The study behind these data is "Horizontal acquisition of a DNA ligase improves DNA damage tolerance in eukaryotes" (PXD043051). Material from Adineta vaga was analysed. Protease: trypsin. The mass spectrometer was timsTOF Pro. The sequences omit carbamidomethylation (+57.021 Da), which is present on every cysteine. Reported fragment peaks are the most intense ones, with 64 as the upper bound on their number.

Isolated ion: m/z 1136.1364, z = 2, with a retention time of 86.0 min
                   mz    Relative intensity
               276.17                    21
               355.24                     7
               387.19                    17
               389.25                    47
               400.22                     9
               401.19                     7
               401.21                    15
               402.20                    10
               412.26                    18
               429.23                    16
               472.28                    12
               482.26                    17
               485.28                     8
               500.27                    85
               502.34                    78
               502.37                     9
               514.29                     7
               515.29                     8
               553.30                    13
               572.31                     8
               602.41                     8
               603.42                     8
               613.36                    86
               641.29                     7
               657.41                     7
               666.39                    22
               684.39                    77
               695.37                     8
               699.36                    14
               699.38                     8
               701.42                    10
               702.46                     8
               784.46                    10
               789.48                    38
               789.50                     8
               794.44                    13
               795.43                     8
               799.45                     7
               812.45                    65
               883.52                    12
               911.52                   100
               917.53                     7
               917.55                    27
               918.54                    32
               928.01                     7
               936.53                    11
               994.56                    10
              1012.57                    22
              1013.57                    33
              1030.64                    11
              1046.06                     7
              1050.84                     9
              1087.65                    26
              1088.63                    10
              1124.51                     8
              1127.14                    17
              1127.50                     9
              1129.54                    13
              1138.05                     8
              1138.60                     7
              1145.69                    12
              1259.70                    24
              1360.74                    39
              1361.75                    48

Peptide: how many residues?
Its length is 22 residues.

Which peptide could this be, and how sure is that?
{"ALSEVLAQVTN[+0.9840]GGIQSTVLLTR": 0.85}

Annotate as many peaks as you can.
276.17  y2
389.25  y3
400.22  AQVT internal
401.21  b4
412.26  VLAQ internal
429.23  LSEV internal
472.28  a5
482.26  b5-H2O
500.27  b5
502.34  y4
613.36  b6
666.39  b7-H2O
684.39  b7
702.46  y6
784.46  a8
789.48  y7
794.44  y15^2
795.43  b8-NH3
812.45  b8
883.52  a9
911.52  b9
917.55  y8
994.56  b10-H2O
1012.57  b10
1030.64  y9
1087.65  y10
1127.14  parent-H2O^2
1259.70  y12
1360.74  y13
1361.75  y13+i

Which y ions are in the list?
y2, y3, y4, y6, y7, y8, y9, y10, y12, y13 and y15.

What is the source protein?
Roadblock/LAMTOR2 domain-containing protein (VCS650_LOCUS29484, A0A815BIU9, Adineta steineri), residues 6 to 27; number of other genes with the same peptide: 1.

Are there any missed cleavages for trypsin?
No site was missed.